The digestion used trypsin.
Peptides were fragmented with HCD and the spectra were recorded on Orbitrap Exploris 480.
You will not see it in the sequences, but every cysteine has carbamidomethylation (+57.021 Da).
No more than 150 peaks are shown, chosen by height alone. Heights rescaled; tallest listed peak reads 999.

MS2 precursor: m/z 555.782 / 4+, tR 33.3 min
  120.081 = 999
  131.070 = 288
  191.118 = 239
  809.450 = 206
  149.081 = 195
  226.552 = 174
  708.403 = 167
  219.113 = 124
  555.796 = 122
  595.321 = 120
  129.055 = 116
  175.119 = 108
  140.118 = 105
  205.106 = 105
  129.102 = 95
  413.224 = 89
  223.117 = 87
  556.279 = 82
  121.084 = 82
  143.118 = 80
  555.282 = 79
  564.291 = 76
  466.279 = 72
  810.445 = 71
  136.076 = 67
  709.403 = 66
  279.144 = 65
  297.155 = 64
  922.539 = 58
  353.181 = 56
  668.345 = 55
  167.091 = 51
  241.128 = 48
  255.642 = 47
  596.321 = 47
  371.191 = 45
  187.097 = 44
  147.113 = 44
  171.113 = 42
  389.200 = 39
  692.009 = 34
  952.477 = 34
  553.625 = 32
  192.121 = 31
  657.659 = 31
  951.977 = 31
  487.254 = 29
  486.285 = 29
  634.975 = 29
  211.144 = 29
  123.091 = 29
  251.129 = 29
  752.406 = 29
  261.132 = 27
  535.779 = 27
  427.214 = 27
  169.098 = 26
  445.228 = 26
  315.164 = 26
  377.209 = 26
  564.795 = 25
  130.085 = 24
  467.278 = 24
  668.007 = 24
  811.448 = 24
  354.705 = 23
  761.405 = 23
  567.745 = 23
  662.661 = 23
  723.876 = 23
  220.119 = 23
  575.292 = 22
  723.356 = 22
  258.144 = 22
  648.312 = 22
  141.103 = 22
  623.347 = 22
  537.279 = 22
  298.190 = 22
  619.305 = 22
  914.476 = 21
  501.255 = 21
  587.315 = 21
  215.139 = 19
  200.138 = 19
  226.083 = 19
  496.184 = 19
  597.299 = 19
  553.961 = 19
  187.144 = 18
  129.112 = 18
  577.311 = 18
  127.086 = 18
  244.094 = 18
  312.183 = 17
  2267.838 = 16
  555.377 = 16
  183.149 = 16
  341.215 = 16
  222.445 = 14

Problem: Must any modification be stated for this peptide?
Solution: None.

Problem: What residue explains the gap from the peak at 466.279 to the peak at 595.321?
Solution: The separation is 129.042, consistent with glutamate (E) at residue mass 129.043.

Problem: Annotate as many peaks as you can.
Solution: Imm-F 120.081 | Imm-F M+1 121.084 | Imm-R 129.112 | Imm-Y 136.076 | internal AV-CO 143.118 | internal AV 171.113 | y1 175.119 | internal LT-CO 187.144 | a2 191.118 | a2 M+1 192.121 | internal LT 215.139 | b2 219.113 | internal NE-H2O 226.083 | internal NE 244.094 | y5++ 354.705 | y3 466.279 | y3 M+1 467.278 | y16++++ 501.255 | y13+++ 553.625 | y13+++ M+1 553.961 | y4-H2O 577.311 | y4 595.321 | y4 M+1 596.321 | y15+++ 634.975 | y16+++ 668.007 | y16+++ M+1 668.345 | y5 708.403 | y5 M+1 709.403 | y12-H2O++ 752.406 | y12++ 761.405 | y6 809.450 | y7 922.539 | y15++ 951.977 | y15++ M+1 952.477

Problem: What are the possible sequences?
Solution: FAVDEHNKNENLTLEYKR, 99%